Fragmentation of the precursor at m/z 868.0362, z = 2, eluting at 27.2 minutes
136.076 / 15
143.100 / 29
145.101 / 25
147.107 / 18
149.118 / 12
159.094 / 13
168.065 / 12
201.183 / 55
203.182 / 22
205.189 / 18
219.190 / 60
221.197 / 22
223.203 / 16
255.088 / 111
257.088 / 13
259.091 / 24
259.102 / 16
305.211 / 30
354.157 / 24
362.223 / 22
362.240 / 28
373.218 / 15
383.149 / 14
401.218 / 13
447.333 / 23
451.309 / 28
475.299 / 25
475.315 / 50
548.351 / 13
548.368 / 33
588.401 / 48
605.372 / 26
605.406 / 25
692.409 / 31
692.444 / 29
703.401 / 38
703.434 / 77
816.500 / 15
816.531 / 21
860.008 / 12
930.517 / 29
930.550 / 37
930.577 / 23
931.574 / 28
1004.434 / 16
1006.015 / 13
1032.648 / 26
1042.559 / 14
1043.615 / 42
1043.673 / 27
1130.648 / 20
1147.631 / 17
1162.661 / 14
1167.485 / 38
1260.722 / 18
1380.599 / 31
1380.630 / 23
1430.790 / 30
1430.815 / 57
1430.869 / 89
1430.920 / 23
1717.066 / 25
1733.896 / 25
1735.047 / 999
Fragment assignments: y2 +PK[iTRAQ8plex] 548.368, y7 1032.648, y9 +ID 1260.722, b1 +[iTRAQ8plex]-G 362.240, b2 +L 475.315, b3 +I 588.401, b4 +D 703.434, b5 +L 816.500, b6 +N 930.550, y8-NH3 1130.648, parent 1735.047, cleaved tag 305.211
Proposed sequence: [iTRAQ8plex]-GLIDLNISGPK[iTRAQ8plex]
Probability correct: 0.90
Modifications: an iTRAQ 8-plex tag on the N-terminus and an iTRAQ 8-plex tag on K11 | Molecular formula: C64[13C]14H135N19[15N]2O22 | Intensity explained: 50% | Backbone bonds with an ion: 7 of 10 | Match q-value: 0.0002 | Neutral mass: 1734.058 Da | Residues the ladder does not order: I7-G9, P10-K11

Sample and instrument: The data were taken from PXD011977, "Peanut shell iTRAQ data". Sample origin: Arachis hypogaea. Recorded for this sample: run type: fraction series; material: shell; extract: high-pH reversed-phase peptide fraction; itraq channels: mixed treatment conditions. Cleaved with trypsin. Instrument = TripleTOF 5600.